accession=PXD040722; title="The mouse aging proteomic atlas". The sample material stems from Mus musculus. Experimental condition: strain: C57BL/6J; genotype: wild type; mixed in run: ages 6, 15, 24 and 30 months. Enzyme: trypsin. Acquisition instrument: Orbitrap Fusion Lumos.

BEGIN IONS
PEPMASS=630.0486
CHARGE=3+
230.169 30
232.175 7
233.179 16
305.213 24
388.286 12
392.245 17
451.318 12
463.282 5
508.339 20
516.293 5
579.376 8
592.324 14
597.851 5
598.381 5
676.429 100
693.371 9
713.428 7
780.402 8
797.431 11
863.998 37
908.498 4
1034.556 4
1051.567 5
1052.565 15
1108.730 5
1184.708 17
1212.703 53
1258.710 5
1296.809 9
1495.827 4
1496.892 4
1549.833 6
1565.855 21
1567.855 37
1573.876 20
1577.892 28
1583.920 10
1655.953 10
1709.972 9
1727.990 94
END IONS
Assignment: [TMTpro]-SAETSK[TMTpro]PAGK[TMTpro] (prob. 99%)
Elemental formula: C64[13C]21H145N15[15N]6O25
Theoretical neutral mass: 1887.1247 Da
Precursor error: -0.4 ppm
Species: Mus musculus
Order not fixed by the main ion series: none
Fragment assignments: 305.213 intact tag, 392.245 b1, 451.318 y1, 463.282 b2, 508.339 y2, 579.376 y3, 592.324 b3, 597.851 b6-H2O^2+, 598.381 y6^2+, 676.429 y4, 693.371 b4, 713.428 y8^2+, 780.402 b5, 1108.730 y5, 1184.708 a6, 1212.703 b6, 1296.809 y7, 1496.892 y9